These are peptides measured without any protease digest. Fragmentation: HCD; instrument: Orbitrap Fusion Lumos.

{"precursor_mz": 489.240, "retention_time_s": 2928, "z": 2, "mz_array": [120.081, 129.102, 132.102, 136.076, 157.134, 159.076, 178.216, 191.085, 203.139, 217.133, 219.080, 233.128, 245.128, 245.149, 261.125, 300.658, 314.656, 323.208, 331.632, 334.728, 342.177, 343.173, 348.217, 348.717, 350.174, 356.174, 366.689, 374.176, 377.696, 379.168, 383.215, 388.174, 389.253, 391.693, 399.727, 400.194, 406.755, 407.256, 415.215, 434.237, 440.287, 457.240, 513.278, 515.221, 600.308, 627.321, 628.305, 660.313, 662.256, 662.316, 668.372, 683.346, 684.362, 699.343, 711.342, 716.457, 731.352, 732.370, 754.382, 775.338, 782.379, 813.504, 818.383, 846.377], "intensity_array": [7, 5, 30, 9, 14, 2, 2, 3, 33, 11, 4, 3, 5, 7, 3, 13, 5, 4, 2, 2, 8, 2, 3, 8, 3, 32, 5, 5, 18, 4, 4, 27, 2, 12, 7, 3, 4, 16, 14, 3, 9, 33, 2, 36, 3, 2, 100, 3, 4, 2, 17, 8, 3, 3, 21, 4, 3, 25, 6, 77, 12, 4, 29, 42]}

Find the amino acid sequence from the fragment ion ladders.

The precursor ion (m/z 489.240, charge 2+) has a neutral mass of 976.465 Da.

Reading from the C-terminal end, the y series starts at water plus a proton (19.018):
y1 132.102: +113.084 = L/I
y2 203.139: +71.037 = A
y3 350.174: +147.035 = M(+15.99)
MH+ - last y ion: 627.30 = a gap, not read here

Beginning at a proton (1.007), read the b ions from the N-terminus:
b? 343.173: +342.166 = a gap (could be R + W, in either order)
b? 400.194: +57.021 = G
b? 515.221: +115.027 = D
b? 628.305: +113.084 = L/I
b? 775.338: +147.033 = M(+15.99)
b? 846.377: +71.039 = A
Delta mass, final b ion to full peptide (MH+ minus water): 113.09 = L/I

That gives {342.166}GDLM(ox)AL; these steps do not settle the rest. Leu and Ile weigh the same, so both are written L.

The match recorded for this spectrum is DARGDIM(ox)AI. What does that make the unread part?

- DAR: calculated 342.165, observed 342.166
Total: 976.465 Da calculated, 976.465 Da from the precursor.

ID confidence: 99%
Ions assigned:
132.102: y(1)
159.076: a(2)
191.085: M(ox)A-CO internal
203.139: y(2)
219.080: M(ox)A internal
261.125: IM(ox) internal
314.656: b(6)++
343.173: b(3)
350.174: y(3)
379.168: b(7)-H2O++
388.174: b(7)++
400.194: b(4)
457.240: parent-CH4SO++
515.221: b(5)
600.308: a(6)
628.305: b(6)
711.342: b(7)-CH4SO
775.338: b(7)
782.379: b(8)-CH4SO
818.383: a(8)
846.377: b(8)